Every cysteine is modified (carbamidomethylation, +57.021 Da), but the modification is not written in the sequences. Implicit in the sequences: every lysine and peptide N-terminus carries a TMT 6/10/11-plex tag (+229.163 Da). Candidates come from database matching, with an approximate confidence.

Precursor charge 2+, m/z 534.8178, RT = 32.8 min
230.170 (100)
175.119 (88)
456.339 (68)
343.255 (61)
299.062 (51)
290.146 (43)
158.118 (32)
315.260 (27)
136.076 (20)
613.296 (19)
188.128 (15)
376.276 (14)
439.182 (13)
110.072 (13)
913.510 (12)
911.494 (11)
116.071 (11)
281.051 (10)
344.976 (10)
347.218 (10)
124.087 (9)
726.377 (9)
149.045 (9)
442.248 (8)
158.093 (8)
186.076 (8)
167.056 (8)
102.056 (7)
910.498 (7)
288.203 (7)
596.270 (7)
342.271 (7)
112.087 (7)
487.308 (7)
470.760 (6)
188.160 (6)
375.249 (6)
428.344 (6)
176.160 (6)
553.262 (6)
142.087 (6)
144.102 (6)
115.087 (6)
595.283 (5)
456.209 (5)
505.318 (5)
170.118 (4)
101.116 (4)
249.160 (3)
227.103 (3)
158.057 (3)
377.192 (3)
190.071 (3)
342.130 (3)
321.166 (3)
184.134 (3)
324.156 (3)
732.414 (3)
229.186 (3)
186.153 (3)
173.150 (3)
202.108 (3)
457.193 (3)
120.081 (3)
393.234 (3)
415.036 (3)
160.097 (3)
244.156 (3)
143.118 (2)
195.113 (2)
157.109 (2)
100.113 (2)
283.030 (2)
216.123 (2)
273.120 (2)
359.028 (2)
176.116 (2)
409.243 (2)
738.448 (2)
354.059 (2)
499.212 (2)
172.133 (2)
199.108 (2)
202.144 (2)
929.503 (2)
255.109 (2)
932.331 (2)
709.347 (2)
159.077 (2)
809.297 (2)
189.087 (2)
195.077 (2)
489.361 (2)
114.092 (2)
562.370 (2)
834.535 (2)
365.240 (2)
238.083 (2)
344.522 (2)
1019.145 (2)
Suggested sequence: ILPPEDR
Chance of being right: 70%
Lower-ranked matches: none of these [30%]
Neutral mass: 1067.621 Da
Ion assignments: 102.056 (Imm-E), 112.087 (Imm-R-NH3), 157.109 (y(1)-H2O), 158.093 (y(1)-NH3), 175.119 (y(1)), 230.170 (intact tag), 273.120 (y(2)-NH3), 290.146 (y(2)), 315.260 (a(1)), 324.156 (internal PPE), 342.130 (internal PED), 343.255 (b(1)), 428.344 (a(2)), 439.182 (internal PPED), 456.339 (b(2)), 499.212 (y(4)-NH3), 595.283 (y(5)-H2O), 596.270 (y(5)-NH3), 613.296 (y(5)), 709.347 (y(6)-NH3), 726.377 (y(6))

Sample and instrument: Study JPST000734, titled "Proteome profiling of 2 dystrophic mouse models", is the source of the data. Sample organism: Mus musculus. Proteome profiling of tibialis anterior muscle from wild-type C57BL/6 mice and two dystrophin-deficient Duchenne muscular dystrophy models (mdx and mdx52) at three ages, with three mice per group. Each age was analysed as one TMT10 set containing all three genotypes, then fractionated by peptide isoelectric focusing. Recorded for this sample: strain: C57BL/6 background; material: tibialis anterior muscle; health: mixed: healthy and Duchenne muscular dystrophy models; time: 80 weeks of age; multiplexed genotypes: wild type, mdx, mdx52 (3 mice each); fraction: IEF fraction 43. The proteins underwent trypsin digestion. For these measurements the instrument was Q Exactive and fragmentation was done by HCD.